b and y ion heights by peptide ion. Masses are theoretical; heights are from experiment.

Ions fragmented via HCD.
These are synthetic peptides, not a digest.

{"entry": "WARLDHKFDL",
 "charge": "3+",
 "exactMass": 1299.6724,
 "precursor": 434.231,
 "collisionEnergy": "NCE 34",
 "mz": [132.102,247.129,330.179,390.201,394.197,414.225,454.248,522.292,527.309,527.783,557.804,585.296,642.336,659.351,779.395,907.490],
 "rel": [100,51,5,42,9,16,82,40,7,39,60,21,93,16,49,5],
 "ion": ["y1","y2","y5(2+)","b6(2+)","y3","b3","b7(2+)","y4","b4","b8(2+)","y9(2+)","b9(2+)","b5","y5","b6","b7"]}

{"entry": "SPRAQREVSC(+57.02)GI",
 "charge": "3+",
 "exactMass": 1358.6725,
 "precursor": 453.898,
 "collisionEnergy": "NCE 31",
 "mz": [132.102,185.092,189.123,341.193,348.699,349.154,413.220,462.754,506.270,540.289,586.285,614.796],
 "rel": [26,2,14,3,5,1,17,14,36,4,40,100],
 "ion": ["y1","b2","y2","b3","b6(2+)","y3","b7(2+)","b8(2+)","b9(2+)","b5","b10(2+)","b11(2+)"]}

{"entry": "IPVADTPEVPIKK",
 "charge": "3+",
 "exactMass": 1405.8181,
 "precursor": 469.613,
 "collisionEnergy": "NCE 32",
 "mz": [147.113,211.144,243.176,275.208,292.710,310.213,381.250,388.292,405.758,456.282,485.345,496.277,513.795,549.314,584.413,597.324,598.848,647.374,713.456,810.508,823.420,911.556,1026.583,1097.620,1196.688],
 "rel": [10,19,37,31,7,5,3,7,19,4,100,9,1,5,14,21,3,6,5,13,15,3,3,6,1],
 "ion": ["y1","b2","y4(2+)","y2","y5(2+)","b3","b4","y3","y7(2+)","y8(2+)","y4","b5","y9(2+)","y10(2+)","y5","b6","y11(2+)","y12(2+)","y6","y7","b8","y8","y9","y10","y11"]}

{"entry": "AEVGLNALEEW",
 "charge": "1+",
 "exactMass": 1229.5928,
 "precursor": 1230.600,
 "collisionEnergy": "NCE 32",
 "mz": [201.087,205.097,300.155,334.140,357.177,470.261,576.266,584.304,655.341,768.425,897.468],
 "rel": [36,16,20,8,46,26,4,30,100,12,5],
 "ion": ["b2","y1","b3","y2","b4","b5","y4","b6","b7","b8","b9"]}

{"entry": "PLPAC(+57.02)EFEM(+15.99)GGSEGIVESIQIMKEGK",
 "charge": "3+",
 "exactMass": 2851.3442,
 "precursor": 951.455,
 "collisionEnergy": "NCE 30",
 "mz": [147.113,204.134,211.144,308.197,333.177,461.272,539.265,592.312,631.345,668.307,705.396,716.397,815.376,824.435,833.455,1019.495,1033.571,1157.551,1162.614,1261.682,1321.611],
 "rel": [11,14,70,11,16,46,14,35,51,22,19,14,16,19,49,14,57,19,100,76,70],
 "ion": ["y1","y2","b2","b3","y3","y4","b5","y5","y11(2+)","b6","y6","y13(2+)","b7","y15(2+)","y7","y19(2+)","y9","y21(2+)","y10","y11","y24(2+)"]}

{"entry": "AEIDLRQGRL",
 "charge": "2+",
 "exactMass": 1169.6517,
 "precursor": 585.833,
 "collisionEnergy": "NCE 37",
 "mz": [132.102,201.087,315.196,345.224,371.738,429.198,429.251,473.283,485.793,520.286,698.383,883.463],
 "rel": [2,38,82,6,100,4,22,14,14,10,4,2],
 "ion": ["y1","b2","y5(2+)","y3","y6(2+)","b4","y7(2+)","y4","y8(2+)","b9(2+)","b6","b8"]}

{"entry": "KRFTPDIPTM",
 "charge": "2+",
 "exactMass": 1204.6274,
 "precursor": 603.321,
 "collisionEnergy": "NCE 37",
 "mz": [150.058,251.106,285.203,315.690,348.159,373.203,429.745,533.319,630.372,745.399,858.483],
 "rel": [3,14,2,1,23,6,2,2,2,100,21],
 "ion": ["y1","y2","b2","b5(2+)","y3","b6(2+)","b7(2+)","b4","b5","b6","b7"]}

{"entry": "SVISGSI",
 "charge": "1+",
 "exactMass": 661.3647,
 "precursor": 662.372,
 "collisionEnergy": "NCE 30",
 "mz": [132.102,187.108,219.134,276.155,300.192,363.187,387.224,444.245,476.271,531.277],
 "rel": [8,43,26,18,63,100,57,21,92,40],
 "ion": ["y1","b2","y2","y3","b3","y4","b4","b5","y5","b6"]}

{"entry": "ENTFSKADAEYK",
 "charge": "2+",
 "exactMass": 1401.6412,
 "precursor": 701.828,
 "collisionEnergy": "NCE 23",
 "mz": [147.113,310.176,510.256,580.285,637.307,696.320,893.400,911.447,1058.515,1093.480],
 "rel": [20,100,40,40,60,40,20,40,40,60],
 "ion": ["y1","y2","y4","y10(2+)","y11(2+)","y6","b8","y8","y9","b10"]}